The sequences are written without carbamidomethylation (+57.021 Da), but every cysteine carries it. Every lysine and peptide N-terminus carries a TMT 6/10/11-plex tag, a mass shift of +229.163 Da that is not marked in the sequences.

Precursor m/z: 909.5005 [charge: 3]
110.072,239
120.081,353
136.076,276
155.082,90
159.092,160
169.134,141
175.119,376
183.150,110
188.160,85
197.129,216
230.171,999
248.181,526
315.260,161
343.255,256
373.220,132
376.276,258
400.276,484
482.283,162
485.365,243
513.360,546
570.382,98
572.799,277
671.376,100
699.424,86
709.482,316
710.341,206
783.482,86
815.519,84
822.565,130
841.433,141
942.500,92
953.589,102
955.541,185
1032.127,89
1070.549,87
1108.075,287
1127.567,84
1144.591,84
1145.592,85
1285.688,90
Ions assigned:
175.119  y1
373.220  y3
1144.591  y10
572.799  y10^2
343.255  b1
400.276  b2
513.360  b3
709.482  b5
822.565  b6
1127.567  y10-NH3
315.260  a1
485.365  a3
230.171  whole tag
1145.592  y10 isotope
Best hit: LGIPVITATQMLDSMVSNPRPTR - probable
PTMs: only the fixed ones
Explained intensity: 49%
Bonds covered: 8 of 22
From protein: Pyruvate kinase (Synpcc7942_0098, Q31S39)
Protein's organism: Synechococcus elongatus

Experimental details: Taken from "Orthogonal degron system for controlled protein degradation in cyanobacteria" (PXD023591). Source organism: Synechococcus elongatus PCC 7942 = FACHB-805. Experimental condition: strain: PCC 7942; method: TMT labelling, nanoLC-MS/MS Q Exactive HF-X, HCD DDA; mixed conditions: uninduced, 2 h induced, 4 h induced degron system (3 replicates each). Proteins were subjected to digestion with trypsin.